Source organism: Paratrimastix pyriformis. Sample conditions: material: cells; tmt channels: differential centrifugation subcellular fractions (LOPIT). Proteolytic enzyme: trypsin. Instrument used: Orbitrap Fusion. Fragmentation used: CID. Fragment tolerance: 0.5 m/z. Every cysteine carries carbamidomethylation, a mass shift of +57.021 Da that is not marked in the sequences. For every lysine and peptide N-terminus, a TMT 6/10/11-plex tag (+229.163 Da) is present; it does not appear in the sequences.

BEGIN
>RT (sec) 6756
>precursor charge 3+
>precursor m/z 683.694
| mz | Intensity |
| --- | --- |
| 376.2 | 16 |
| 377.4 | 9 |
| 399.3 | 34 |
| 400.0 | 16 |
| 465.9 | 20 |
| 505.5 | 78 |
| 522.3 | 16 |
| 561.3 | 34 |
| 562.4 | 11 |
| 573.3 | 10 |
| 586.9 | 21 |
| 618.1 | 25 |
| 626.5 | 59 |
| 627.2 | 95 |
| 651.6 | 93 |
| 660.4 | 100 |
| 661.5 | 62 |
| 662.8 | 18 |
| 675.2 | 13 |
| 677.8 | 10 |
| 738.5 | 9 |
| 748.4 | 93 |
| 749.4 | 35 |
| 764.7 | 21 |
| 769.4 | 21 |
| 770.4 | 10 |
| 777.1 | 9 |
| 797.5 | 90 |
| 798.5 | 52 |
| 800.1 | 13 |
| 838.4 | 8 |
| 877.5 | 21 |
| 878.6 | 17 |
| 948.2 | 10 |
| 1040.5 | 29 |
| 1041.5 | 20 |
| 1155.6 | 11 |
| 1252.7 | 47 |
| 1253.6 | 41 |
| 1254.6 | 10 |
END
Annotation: 522.3 -> y4, 748.4 -> y6 +PE, 877.5 -> y7 +E, 1040.5 -> y8 +Y, 1155.6 -> y9 +D, 1252.7 -> y10 +P, 627.2 -> y10++, 561.3 -> b3 +FLA, 660.4 -> b4 +V, 797.5 -> b5 +H, 399.3 -> b5++, 505.5 -> b7++ +PD, 586.9 -> b8++ +Y, 764.7 -> b11++ +EPE, 838.4 -> b12++ +F, 651.6 -> b9++ or y5, 677.8 -> precursor-H2O+++, 562.4 -> b3 isotope, 749.4 -> y6 isotope, 798.5 -> b5 isotope, 1041.5 -> y8 isotope, 1253.6 -> y10 isotope
Proposed peptides:
#1 FLAVHPDYEPEFVTR, 0.99
Modifications: only the fixed ones | Elemental formula: C94[13C]4H142N21[15N]O26 | Calculated monoisotopic mass: 2048.0570 Da | Matched intensity: 73% | Backbone bonds with an ion: 9 of 14 | Measured neutral mass: 2048.060 Da